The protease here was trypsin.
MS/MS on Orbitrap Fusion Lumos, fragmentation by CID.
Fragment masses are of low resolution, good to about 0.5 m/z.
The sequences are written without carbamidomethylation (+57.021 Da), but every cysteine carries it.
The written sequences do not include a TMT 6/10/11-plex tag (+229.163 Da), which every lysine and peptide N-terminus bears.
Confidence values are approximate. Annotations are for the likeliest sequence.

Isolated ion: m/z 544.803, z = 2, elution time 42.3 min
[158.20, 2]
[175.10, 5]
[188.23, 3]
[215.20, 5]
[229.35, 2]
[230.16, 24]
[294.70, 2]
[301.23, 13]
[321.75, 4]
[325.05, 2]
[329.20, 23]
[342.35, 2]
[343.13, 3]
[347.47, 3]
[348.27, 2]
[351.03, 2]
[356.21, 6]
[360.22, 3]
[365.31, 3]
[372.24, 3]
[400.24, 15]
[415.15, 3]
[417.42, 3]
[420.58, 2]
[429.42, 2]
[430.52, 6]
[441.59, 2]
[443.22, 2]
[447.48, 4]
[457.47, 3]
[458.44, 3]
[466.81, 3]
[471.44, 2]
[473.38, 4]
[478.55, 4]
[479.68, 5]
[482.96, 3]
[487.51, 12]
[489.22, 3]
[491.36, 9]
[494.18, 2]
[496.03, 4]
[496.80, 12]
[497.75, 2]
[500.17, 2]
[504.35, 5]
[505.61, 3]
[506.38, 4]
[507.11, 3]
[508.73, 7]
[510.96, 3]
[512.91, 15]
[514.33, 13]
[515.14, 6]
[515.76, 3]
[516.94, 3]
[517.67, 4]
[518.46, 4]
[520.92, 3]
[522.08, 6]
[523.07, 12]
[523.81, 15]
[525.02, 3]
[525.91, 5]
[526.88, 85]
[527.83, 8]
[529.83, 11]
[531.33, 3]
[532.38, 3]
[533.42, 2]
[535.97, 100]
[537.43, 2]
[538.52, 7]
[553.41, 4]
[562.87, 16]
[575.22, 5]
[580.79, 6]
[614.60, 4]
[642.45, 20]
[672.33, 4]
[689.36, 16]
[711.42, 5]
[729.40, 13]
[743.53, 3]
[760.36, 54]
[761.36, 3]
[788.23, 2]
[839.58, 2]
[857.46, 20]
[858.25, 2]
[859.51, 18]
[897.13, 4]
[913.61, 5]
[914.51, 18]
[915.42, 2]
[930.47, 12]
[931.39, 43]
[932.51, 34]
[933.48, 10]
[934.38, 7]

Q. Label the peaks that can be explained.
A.
- y1, 175.10
- y3, 360.22
- y5, 575.22
- y6, 689.36
- y7, 760.36
- b1, 329.20
- b2, 400.24
- b3, 514.33
- b4, 642.45
- b5, 729.40
- b6, 857.46
- b7, 914.51
- y3-NH3, 343.13
- y6-NH3, 672.33
- b5-H2O, 711.42
- a1, 301.23
- a2, 372.24
- p-H2O++, 535.97
- y7 isotope, 761.36
- b7 isotope, 915.42

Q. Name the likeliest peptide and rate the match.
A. VANQSQGR, confident

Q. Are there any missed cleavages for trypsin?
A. There are none.

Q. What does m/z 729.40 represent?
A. At m/z 729.40 the ion is b5, which denotes the first 5 residues (VANQS), charge 1+.

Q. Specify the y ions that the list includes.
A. y1, y3, y5, y6 and y7.

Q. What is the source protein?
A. Peroxisomal membrane protein 11A (Pex11a, O70597), residues 7 to 14.